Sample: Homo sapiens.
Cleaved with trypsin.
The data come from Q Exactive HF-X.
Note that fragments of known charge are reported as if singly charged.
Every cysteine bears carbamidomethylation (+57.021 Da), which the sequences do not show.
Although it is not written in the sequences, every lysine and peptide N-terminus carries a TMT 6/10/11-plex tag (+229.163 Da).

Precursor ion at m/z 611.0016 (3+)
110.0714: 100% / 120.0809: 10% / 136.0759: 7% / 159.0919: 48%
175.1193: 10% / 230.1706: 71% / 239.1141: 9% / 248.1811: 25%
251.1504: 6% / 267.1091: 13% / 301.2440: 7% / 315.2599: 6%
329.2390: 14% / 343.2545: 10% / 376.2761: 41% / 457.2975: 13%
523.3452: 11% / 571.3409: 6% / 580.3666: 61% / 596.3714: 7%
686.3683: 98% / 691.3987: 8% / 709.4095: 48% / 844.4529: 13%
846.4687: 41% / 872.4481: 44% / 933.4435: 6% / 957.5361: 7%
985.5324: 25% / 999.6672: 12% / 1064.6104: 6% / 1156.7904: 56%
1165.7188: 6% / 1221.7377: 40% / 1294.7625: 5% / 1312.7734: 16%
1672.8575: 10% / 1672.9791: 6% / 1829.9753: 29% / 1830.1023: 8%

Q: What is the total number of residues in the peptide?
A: A total of 11 residues.

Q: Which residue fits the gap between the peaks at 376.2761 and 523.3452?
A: The match is phenylalanine (F): gap 147.0691, residue mass 147.0684.

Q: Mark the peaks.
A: y_1 +K at 376.2761; y_2 +F at 523.3452; y_3 +G at 580.3666; y_4 +E at 709.4095; y_5 +H at 846.4687; b_1 +V at 329.2390; b_2 +Q at 457.2975; b_3 +N at 571.3409; b_4 +D at 686.3683; b_5 +W at 872.4481; b_6 +L at 985.5324; y_4-H2O at 691.3987; a_1 at 301.2440; a_5 at 844.4529; a_6 at 957.5361; int. HE-CO at 239.1141; int. LH at 251.1504; int. HE at 267.1091; immonium H at 110.0714; immonium F at 120.0809; immonium W at 159.0919; whole tag at 230.1706

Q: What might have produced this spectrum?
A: VQNDWLHEGFK (confidence 99%)

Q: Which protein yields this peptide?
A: Guanylate-binding protein 6 (GBP6, Q6ZN66), residues 555 to 565.